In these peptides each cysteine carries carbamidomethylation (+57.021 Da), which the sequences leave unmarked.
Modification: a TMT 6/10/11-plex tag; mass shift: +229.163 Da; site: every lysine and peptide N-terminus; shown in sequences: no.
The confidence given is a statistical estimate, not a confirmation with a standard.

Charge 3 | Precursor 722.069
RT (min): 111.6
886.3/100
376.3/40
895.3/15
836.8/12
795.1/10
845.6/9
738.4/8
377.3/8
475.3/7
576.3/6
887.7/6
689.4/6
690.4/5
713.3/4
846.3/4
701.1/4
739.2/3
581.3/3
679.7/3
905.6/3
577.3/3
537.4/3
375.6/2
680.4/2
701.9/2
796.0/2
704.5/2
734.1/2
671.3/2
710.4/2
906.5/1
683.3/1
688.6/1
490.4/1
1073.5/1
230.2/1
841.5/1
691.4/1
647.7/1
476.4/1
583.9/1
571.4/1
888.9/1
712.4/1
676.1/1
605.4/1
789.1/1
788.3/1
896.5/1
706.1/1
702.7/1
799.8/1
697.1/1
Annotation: 376.3: y1 | 377.3: y1 iso1 | 475.3: y2 | 476.4: y2 iso1 | 576.3: y3 | 689.4: y4 | 738.4: b12 2+ | 795.1: b13 2+ | 836.8: b14-H2O 2+ | 845.6: b14 2+ | 886.3: b15-H2O 2+ | 895.3: b15 2+ | 905.6: b6 | 906.5: b6 iso1
Peptide: EFVEGNPASSEVLTVK (confidence 99%)
From protein: Narbonolide/10-deoxymethynolide synthase PikA1 (PAPYR_8948, A0ABQ8U9J5)
Protein positions: 12837-12852
Measured neutral mass: 2163.185 Da
Specificity: one end was not made by the enzyme
Residues whose order the peaks leave open: E1-N6, P7-V12

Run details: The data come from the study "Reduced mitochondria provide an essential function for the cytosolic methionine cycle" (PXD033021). The analysed material came from Paratrimastix pyriformis. The sample: material: cells; tmt channels: differential centrifugation subcellular fractions (LOPIT). The enzyme used for digestion was trypsin. Spectra were recorded on Orbitrap Fusion using CID fragmentation. Fragment tolerance: 0.5 m/z.